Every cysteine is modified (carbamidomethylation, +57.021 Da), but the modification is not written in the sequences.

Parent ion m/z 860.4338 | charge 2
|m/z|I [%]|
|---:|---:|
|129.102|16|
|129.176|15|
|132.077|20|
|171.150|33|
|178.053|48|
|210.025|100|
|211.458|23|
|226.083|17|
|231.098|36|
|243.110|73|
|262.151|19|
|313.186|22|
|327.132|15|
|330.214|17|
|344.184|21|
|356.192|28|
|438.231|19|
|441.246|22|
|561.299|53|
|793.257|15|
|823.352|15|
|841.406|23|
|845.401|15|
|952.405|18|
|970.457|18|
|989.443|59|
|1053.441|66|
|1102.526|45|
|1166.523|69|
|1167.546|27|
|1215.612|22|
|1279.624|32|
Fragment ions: y10 at 1166.523, y9 at 1053.441, y5 at 561.299, a2 at 171.150, y11 at 1279.624, internal NQL at 356.192, b4 at 441.246, b3 at 313.186, internal LTE at 344.184, y2 at 262.151, y8 at 952.405, y7 at 823.352
Candidate peptides: {"VVNQLLTEM[Oxidation]DGIESR": "99%"}
Mods: oxidation on M9
Molecular formula: C71H122N20O27S
Theoretical neutral mass: 1718.8509 Da
Share of listed intensity explained: 39%
Cleavages seen: 8 of 14
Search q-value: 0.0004
Observed mass: 1718.853 Da
Residues whose order the peaks leave open: V1-N3, M9-D10, G11-E13, S14-R15

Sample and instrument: The protease used was trypsin. Spectra were acquired by HCD fragmentation; the instrument was Q Exactive.